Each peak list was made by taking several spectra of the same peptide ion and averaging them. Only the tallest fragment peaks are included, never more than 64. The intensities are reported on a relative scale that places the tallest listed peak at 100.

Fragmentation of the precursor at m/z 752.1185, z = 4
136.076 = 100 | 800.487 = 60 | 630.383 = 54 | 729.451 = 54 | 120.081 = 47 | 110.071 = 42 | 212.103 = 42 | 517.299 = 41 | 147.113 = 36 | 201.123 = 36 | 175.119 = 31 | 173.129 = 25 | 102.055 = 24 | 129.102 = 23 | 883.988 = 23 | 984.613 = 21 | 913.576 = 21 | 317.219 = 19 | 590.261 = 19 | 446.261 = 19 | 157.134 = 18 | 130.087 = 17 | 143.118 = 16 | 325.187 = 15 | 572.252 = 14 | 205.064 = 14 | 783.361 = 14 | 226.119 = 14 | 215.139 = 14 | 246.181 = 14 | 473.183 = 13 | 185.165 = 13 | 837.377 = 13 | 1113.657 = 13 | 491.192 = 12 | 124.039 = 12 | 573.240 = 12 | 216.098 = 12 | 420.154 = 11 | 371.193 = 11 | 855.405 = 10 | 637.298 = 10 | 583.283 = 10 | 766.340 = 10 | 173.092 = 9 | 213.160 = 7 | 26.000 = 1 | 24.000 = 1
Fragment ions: 147.113 y1, 246.181 y2, 317.219 y3, 446.261 y4, 517.299 y5, 630.383 y6, 729.451 y7, 800.487 y8, 913.576 y9, 984.613 y10, 1113.657 y11, 883.988 y18++, 205.064 b2, 420.154 b4, 491.192 b5, 590.261 b6, 129.102 y1-H2O, 130.087 y1-NH3, 473.183 b5-H2O, 572.252 b6-H2O, 573.240 b6-NH3, 583.283 b7-CH4SO, 173.092 TA internal, 185.165 VI-CO internal, 212.103 PN internal, 213.160 VI internal, 216.098 NT internal, 325.187 PNL internal, 371.193 AEAV internal, 102.055 imm E, 136.076 imm Y
Best candidate: GM(ox)NTAVGDEGGYAPNLGSNAEALAVIAEAVK 99%
Modifications: oxidation on M2
Chemical formula: C127H205N35O47S
Calculated mass: 3004.4448 Da
Explained intensity: 71%
Source protein: Enolase (eno, P0A6P9)
Residues the ladder does not order: G1-M2, N3-T4, G7-A13, P14-A20

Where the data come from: Sampled organism(s): Escherichia coli. The experiment used HCD for fragmentation.